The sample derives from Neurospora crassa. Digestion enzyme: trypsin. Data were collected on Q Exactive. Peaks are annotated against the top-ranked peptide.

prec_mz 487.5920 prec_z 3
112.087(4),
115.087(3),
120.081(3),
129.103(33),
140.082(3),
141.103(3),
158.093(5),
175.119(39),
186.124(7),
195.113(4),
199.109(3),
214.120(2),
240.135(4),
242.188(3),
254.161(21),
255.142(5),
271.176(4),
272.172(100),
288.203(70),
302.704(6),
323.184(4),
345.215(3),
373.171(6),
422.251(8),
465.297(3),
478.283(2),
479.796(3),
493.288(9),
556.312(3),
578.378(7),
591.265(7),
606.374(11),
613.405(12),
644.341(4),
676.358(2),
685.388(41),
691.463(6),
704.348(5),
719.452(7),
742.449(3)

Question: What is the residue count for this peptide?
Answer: It has 12 residues.

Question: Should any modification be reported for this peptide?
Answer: The answer is yes: phosphorylation on S3.

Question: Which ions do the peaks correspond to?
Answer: 175.119 is y1, 272.172 is y2, 644.341 is y5, 254.161 is b2, 591.265 is b5, 704.348 is b6, 158.093 is y1-NH3, 255.142 is y2-NH3, 323.184 is b3-H3PO4, 422.251 is b4-H3PO4, 493.288 is b5-H3PO4, 606.374 is b6-H3PO4, 719.452 is b7-H3PO4, 676.358 is a6, 242.188 is internal-IK, 373.171 is internal-KED, 112.087 is R-NH3 immonium

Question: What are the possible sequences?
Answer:
1. RPS[Phospho]VAIIKEDPR: 0.99

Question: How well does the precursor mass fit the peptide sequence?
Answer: Compared with the calculated m/z (487.5922), the error amounts to -0.4 ppm.

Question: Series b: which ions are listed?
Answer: b2, b5 and b6.

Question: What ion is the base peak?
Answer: The ion y2 gives the peak at m/z 272.172; it corresponds to the last 2 residues (PR), charge 1+.